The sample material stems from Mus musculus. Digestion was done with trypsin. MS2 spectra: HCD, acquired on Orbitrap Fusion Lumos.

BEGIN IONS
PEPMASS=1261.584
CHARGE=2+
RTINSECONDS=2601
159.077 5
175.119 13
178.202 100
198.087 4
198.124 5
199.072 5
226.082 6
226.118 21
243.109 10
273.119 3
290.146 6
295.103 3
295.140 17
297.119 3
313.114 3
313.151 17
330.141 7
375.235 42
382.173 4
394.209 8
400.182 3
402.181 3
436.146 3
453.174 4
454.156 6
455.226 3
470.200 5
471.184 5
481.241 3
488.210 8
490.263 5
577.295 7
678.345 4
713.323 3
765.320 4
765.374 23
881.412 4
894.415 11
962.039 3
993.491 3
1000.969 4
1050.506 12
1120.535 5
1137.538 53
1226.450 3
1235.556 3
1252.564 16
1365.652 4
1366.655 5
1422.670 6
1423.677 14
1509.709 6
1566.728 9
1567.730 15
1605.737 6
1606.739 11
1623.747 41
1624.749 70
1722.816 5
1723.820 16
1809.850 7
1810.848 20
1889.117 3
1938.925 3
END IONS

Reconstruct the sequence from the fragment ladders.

A precursor at m/z 1261.584 with charge 2+ means a neutral mass of 2521.153 Da.

With water plus a proton (19.018) as the starting point, the y ladder from the C-terminus reads:
y1 175.119: +156.101 = R
y3 375.235: +200.116 = a gap consistent with L/I + S, or T + V
y4 490.263: +115.028 = D
y5 577.295: +87.032 = S
y6 678.345: +101.050 = T
y7 765.374: +87.029 = S
y8 894.415: +129.041 = E
y9 993.491: +99.076 = V
y10 1050.506: +57.015 = G
y11 1137.538: +87.032 = S
y12 1252.564: +115.026 = D
y13 1365.652: +113.088 = L/I
y14 1422.670: +57.018 = G
y15 1509.709: +87.039 = S
y16 1566.728: +57.019 = G
y17 1623.747: +57.019 = G
y18 1722.816: +99.069 = V
y19 1809.850: +87.034 = S
Interval from the last y ion to the full peptide (MH+): 712.31 = a stretch that the mass alone does not identify

Series: b; read from: N-terminus; start: a proton (1.007):
b2 159.077: +158.070 = a gap consistent with A + S, or G + T
b3 273.119: +114.042 = N
b5 488.210: +215.091 = a gap consistent with N + T, or Q + S
b7 713.323: +225.113 = a gap consistent with P + Q

These singly charged ions give only part of the sequence: <158.070>N<215.091><225.113>SVGGSGLDSGVESTSD<200.116>R. Each L may be isoleucine.

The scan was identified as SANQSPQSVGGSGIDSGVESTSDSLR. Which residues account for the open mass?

SA weighs 158.069, for the gap of 158.070.
QS weighs 215.091, for the gap of 215.091.
PQ weighs 225.111, for the gap of 225.113.
SL weighs 200.116, for the gap of 200.116.
Peptide mass: 2521.153 Da (calculated).

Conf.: 0.99
Peak labels: 175.119 (y1); 375.235 (y3); 490.263 (y4); 577.295 (y5); 678.345 (y6); 765.374 (y7); 894.415 (y8); 993.491 (y9); 1050.506 (y10); 1137.538 (y11); 1252.564 (y12); 1365.652 (y13); 1422.670 (y14); 1509.709 (y15); 1566.728 (y16); 1623.747 (y17); 1722.816 (y18); 1809.850 (y19); 159.077 (b2); 273.119 (b3); 488.210 (b5); 713.323 (b7); 1605.737 (y17-H2O); 470.200 (b5-H2O); 471.184 (b5-NH3); 881.412 (b9-H2O); 198.124 (internal PQ-CO); 226.118 (internal PQ); 243.109 (internal NQ); 295.140 (internal QSP-H2O); 313.151 (internal QSP); 330.141 (internal NQS); 400.182 (internal SPQS); 1366.655 (y13 isotope); 1567.730 (y16 isotope); 1606.739 (y17-H2O isotope); 1624.749 (y17 isotope)